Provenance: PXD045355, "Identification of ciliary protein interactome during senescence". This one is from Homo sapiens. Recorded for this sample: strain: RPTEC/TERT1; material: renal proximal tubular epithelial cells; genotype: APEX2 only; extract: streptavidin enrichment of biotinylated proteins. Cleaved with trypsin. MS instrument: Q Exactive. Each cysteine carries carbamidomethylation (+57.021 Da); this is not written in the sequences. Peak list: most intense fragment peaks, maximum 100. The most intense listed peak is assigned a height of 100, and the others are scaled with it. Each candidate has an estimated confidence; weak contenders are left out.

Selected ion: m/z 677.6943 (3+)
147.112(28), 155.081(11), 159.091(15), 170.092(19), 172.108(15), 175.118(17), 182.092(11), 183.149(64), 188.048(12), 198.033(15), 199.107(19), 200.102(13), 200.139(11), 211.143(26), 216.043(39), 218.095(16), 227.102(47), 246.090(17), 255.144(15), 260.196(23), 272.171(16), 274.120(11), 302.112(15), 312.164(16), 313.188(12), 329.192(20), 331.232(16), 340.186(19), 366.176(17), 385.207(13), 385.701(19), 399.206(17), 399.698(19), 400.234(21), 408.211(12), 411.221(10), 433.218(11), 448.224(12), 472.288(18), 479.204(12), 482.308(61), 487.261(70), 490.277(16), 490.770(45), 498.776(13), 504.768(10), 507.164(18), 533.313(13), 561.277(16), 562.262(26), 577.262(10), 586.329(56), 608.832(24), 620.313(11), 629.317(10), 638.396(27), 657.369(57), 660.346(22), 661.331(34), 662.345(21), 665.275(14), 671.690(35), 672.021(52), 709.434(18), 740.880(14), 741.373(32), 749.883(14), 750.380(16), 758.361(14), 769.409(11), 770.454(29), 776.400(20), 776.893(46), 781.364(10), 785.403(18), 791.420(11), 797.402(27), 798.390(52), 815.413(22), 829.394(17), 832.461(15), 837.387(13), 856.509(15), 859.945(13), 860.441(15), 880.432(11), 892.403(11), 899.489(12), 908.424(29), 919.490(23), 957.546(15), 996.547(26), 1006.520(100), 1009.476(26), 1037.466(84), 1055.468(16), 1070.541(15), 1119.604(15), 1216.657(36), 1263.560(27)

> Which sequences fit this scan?
QALHEVHPISSGLEAMALK
Probability correct: 99%
Other possibilities: nothing close

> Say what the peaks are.
y1 (147.112) | y2 (260.196) | y3 (331.232) | y5 (533.313) | y8 (832.461) | y9 (919.490) | y10 (1006.520) | y11 (1119.604) | y12 (1216.657) | y12++ (608.832) | y15++ (791.420) | y16++ (859.945) | b2 (200.102) | b3 (313.188) | b7 (815.413) | b7++ (408.211) | b14++ (749.883) | b15++ (785.403) | b2-H2O (182.092) | b4-NH3 (433.218) | b5-H2O (561.277) | b5-NH3 (562.262) | b6-H2O (660.346) | b6-NH3 (661.331) | b7-H2O (797.402) | b7-NH3 (798.390) | b7-H2O++ (399.206) | b7-NH3++ (399.698) | b8-NH3++ (448.224) | b9-NH3++ (504.768) | b12-NH3++ (620.313) | b14-H2O++ (740.880) | b14-NH3++ (741.373) | b15-H2O++ (776.400) | b15-NH3++ (776.893) | a2 (172.108) | parent-H2O+++ (671.690) | parent-NH3+++ (672.021) | internal AMA (274.120) | internal HEV (366.176) | internal PISS (385.207) | b14++ 13C (750.380) | y16++ 13C (860.441)

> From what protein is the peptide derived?
E3 ubiquitin-protein ligase CBL (CBL, P22681), residues 207 to 225.